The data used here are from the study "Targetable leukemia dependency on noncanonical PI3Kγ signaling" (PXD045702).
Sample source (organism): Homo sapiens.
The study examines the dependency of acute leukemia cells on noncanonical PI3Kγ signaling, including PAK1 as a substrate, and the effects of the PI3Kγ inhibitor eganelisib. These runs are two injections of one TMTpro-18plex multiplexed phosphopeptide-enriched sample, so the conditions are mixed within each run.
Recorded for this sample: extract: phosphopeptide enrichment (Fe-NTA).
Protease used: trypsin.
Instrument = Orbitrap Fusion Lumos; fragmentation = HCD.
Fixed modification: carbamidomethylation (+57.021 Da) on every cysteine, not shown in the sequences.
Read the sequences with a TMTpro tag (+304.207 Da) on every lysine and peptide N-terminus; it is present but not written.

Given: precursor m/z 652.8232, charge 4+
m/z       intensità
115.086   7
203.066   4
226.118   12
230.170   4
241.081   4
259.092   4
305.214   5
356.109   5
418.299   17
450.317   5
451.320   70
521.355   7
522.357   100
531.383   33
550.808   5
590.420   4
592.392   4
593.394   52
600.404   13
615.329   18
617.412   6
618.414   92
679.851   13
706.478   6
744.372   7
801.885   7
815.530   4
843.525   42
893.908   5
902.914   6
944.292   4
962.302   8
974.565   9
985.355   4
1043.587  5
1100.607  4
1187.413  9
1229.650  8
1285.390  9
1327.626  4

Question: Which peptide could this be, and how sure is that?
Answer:
- LLSPQMS[Phospho]GEEEDSDLAAK [0.99]

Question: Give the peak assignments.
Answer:
* 522.36 = y2
* 618.41 = b3
* 451.32 = y1
* 593.39 = y3
* 843.53 = b5
* 531.38 = b2
* 418.30 = b1
* 600.40 = b3-H2O
* 226.12 = internal PQ
* 974.57 = b6
* 1229.65 = b9-H3PO4
* 706.48 = y4
* 305.21 = whole tag
* 1043.59 = b7-H3PO4
* 815.53 = a5
* 259.09 = internal EE
* 241.08 = internal EE-H2O
* 1327.63 = b9
* 590.42 = a3
* 1100.61 = b8-H3PO4
* 203.07 = internal DS

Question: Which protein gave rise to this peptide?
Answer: Huntingtin (HTT, P42858), residues 1868 to 1885.

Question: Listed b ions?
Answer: b1, b2, b3, b5, b6 and b9.

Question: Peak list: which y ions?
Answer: y1, y2, y3 and y4.

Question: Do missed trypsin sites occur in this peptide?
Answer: Missed cleavages: none.